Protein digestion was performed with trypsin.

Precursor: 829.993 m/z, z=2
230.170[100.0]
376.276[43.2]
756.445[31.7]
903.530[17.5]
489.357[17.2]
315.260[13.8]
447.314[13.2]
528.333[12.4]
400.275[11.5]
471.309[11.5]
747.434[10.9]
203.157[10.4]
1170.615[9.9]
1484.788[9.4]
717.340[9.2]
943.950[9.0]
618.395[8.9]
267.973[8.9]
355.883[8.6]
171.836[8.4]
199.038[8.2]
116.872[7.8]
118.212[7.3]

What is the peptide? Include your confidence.
(tmt)-LGAGIDGVEEIK(tmt)
ID confidence: confident, 99%

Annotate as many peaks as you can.
376.276: y1, 489.357: y2, 618.395: y3, 747.434: y4, 903.530: y6, 400.275: b2, 471.309: b3, 528.333: b4, 756.445: b6, 1170.615: b10, 315.260: a1, 230.170: cleaved tag